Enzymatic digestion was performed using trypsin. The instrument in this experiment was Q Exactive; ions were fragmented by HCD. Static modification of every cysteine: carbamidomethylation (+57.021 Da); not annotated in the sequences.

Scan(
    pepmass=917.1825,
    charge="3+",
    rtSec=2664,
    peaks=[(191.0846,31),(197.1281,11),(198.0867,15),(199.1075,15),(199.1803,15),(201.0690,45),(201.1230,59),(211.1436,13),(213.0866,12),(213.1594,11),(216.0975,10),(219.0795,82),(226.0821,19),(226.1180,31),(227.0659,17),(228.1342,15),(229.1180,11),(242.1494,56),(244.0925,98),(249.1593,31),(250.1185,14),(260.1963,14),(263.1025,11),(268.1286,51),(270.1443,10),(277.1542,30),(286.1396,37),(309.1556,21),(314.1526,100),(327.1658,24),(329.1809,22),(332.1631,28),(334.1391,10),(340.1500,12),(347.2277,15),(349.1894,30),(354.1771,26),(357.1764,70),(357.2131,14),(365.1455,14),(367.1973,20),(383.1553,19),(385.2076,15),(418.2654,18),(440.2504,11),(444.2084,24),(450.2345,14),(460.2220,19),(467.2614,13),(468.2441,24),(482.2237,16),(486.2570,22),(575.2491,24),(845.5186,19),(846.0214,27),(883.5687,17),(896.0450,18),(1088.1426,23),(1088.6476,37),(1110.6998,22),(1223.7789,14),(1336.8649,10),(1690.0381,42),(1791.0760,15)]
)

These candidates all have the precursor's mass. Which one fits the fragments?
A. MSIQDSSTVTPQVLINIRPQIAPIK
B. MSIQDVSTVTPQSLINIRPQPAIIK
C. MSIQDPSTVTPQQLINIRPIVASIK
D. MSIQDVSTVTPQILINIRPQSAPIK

C, that is, MSIQDPSTVTPQQLINIRPIVASIK. Matched fragment ions of the b and y series: 6 for A, 6 for B, 16 for C and 6 for D.

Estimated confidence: near certain
Peak annotations: y2 260.1963; y3 347.2277; y4 418.2654; y8 883.5687; y10 1110.6998; y11 1223.7789; y12 1336.8649; y15 1690.0381; y15^2+ 845.5186; y16 1791.0760; y16^2+ 896.0450; y20^2+ 1088.1426; b2 219.0795; b3 332.1631; b4 460.2220; b5 575.2491; y4-NH3^2+ 201.1230; b2-H2O 201.0690; b3-H2O 314.1526; a2 191.0846; internal-PST-H2O 268.1286; internal-PST 286.1396; internal-TPQ-H2O 309.1556; internal-TPQ 327.1658; internal-SIQ 329.1809; internal-PQQ 354.1771; internal-IQD 357.1764; internal-PSTV 385.2076; internal-SIQD 444.2084; internal-PQQL 467.2614; internal-PSTVT 486.2570; y15^2+ M+1 846.0214; y20^2+ M+1 1088.6476